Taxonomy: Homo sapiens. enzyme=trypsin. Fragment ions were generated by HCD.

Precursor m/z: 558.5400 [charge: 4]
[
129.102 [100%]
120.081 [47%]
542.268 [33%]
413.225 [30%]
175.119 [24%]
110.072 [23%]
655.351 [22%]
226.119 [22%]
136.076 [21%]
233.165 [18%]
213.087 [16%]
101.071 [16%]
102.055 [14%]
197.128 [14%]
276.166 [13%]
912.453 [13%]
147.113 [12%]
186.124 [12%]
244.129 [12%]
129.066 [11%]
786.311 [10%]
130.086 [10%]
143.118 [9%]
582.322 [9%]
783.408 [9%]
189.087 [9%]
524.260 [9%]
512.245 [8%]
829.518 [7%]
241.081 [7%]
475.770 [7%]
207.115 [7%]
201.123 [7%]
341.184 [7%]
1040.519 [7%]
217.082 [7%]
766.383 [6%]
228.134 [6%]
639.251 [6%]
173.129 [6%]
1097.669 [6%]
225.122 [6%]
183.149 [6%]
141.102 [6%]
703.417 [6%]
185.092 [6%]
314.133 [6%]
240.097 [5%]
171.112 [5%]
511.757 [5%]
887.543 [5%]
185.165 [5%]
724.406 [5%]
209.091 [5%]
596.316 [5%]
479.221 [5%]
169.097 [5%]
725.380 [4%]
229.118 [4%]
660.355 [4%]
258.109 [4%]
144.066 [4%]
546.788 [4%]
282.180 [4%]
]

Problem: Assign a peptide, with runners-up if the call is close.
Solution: [Gln->pyro-Glu]-QLDKPDKGLNVQEQLEHTR - confident

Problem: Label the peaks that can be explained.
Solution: 101.071 [imm. Q], 102.055 [imm. E], 110.072 [imm. H], 175.119 [y1], 197.128 [a2], 207.115 [y3²⁺], 225.122 [b2], 276.166 [y2], 341.184 [internal DKP], 413.225 [y3], 511.757 [y8-H2O²⁺], 512.245 [y8-NH3²⁺], 524.260 [y4-H2O], 542.268 [y4], 546.788 [b10²⁺], 596.316 [b11²⁺], 655.351 [y5], 660.355 [b12²⁺], 766.383 [y6-NH3], 783.408 [y6], 912.453 [y7], 1040.519 [y8]